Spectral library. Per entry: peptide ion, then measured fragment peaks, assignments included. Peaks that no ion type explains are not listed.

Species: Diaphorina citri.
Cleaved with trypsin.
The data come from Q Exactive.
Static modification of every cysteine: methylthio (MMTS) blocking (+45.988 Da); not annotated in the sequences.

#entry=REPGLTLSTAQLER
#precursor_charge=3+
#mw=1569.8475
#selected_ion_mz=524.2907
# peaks
m/z 175.119 (I=33) y1;
m/z 200.103 (I=10) AQ internal;
m/z 304.161 (I=19) y2;
m/z 318.677 (I=26) b6-18^2+;
m/z 327.683 (I=19) b6^2+;
m/z 350.193 (I=11) y6-18^2+;
m/z 417.246 (I=19) y3;
m/z 440.225 (I=34) b4;
m/z 545.305 (I=43) y4;
m/z 553.311 (I=59) b5;
m/z 616.340 (I=55) y5;
m/z 636.345 (I=79) b6-18;
m/z 654.359 (I=93) b6;
m/z 717.385 (I=53) y6;
m/z 739.447 (I=25) a7;
m/z 767.445 (I=34) b7;
m/z 804.422 (I=100) y7;
m/z 917.506 (I=17) y8
Posterior probability: 99%

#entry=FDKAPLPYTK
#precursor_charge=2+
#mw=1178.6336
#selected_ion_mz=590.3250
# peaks
m/z 84.081 (I=40) imm. K-17;
m/z 86.097 (I=10) imm. L/I;
m/z 101.108 (I=3) imm. K;
m/z 120.081 (I=37) imm. F;
m/z 129.102 (I=100) y1-18;
m/z 130.086 (I=8) y1-17;
m/z 136.076 (I=6) imm. Y;
m/z 147.113 (I=10) y1;
m/z 183.149 (I=3) PL-28 internal;
m/z 200.138 (I=4) KA internal;
m/z 211.145 (I=5) PL internal;
m/z 230.150 (I=8) y2-18;
m/z 233.129 (I=7) PY-28 internal;
m/z 235.109 (I=8) a2;
m/z 244.130 (I=8) DK internal;
m/z 248.162 (I=17) y2;
m/z 261.124 (I=6) PY internal;
m/z 263.102 (I=7) b2;
m/z 315.165 (I=3) DKA internal;
m/z 359.710 (I=3) y6^2+;
m/z 362.170 (I=9) PYT internal;
m/z 373.188 (I=3) b3-18;
m/z 391.197 (I=4) b3;
m/z 444.224 (I=8) b4-18;
m/z 462.234 (I=24) b4;
m/z 490.268 (I=6) y4-18;
m/z 508.277 (I=53) y4;
m/z 718.415 (I=35) y6;
m/z 789.451 (I=17) y7
Posterior probability: 99%

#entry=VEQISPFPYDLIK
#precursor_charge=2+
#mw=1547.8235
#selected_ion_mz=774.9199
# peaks
m/z 120.081 (I=18) imm. F;
m/z 129.102 (I=9) y1-18;
m/z 130.086 (I=9) y1-17;
m/z 136.076 (I=44) imm. Y;
m/z 147.113 (I=14) y1;
m/z 201.123 (I=58) a2;
m/z 229.118 (I=61) b2;
m/z 329.181 (I=13) a3;
m/z 332.162 (I=6) SPF internal;
m/z 357.177 (I=100) b3;
m/z 373.282 (I=8) y3;
m/z 376.150 (I=40) PYD internal;
m/z 442.266 (I=6) a4;
m/z 470.259 (I=6) b4;
m/z 488.308 (I=9) y4;
m/z 489.233 (I=24) PYDL internal;
m/z 620.275 (I=9) PFPYD internal;
m/z 733.352 (I=8) PFPYDL internal;
m/z 748.423 (I=61) y6;
m/z 895.489 (I=11) y7;
m/z 896.493 (I=12) y7 iso1;
m/z 992.544 (I=53) y8;
m/z 1079.577 (I=55) y9;
m/z 1080.579 (I=74) y9 iso1;
m/z 1192.659 (I=16) y10
Posterior probability: 99%